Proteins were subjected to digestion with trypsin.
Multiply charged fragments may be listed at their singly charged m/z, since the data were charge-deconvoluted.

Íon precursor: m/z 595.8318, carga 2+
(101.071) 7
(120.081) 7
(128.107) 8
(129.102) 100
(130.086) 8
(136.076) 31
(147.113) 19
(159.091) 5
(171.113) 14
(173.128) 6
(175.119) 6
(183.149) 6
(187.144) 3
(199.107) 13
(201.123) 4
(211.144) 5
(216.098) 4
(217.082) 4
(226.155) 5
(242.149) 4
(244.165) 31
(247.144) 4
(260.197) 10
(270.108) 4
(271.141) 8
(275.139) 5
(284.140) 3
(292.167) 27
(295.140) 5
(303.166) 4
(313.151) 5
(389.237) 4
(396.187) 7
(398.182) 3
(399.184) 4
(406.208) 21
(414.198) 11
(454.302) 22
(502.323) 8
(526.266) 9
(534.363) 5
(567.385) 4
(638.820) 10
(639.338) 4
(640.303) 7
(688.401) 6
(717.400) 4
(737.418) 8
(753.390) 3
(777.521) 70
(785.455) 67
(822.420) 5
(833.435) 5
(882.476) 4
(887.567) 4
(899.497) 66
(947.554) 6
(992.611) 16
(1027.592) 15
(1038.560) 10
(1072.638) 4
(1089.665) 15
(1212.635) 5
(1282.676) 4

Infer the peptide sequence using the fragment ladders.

Precursor m/z 595.8318, charge 2+, neutral mass 1189.649 Da.

Start at 19.018 (water plus a proton) and follow the y series from the C-terminus:
y1 147.113: +128.095 = K
y2 260.197: +113.084 = L/I
y3 389.237: +129.040 = E
y4 502.323: +113.086 = L/I
y5 688.401: +186.078 = W
y6 785.455: +97.054 = P
y7 899.497: +114.042 = N
y8 1027.592: +128.095 = K
Mass difference, last y ion to MH+: 163.06 = Y

b series, reading in from the N-terminus, initial value a proton (1.007):
b2 292.167: +291.160 = maybe K + Y; order not shown
b3 406.208: +114.041 = N

The peptide comes out as YKNPWLELK, calculated mass 1189.650 Da. Telling L from I takes more than these masses.

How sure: 0.99
Matched peaks:
129.102: y1-H2O
130.086: y1-NH3
136.076: Imm-Y
147.113: y1
159.091: Imm-W
260.197: y2
275.139: b2-NH3
292.167: b2
389.237: y3
398.182: int. NPW
406.208: b3
502.323: y4
526.266: int. PWLE
688.401: y5
785.455: y6
882.476: y7-NH3
899.497: y7
1027.592: y8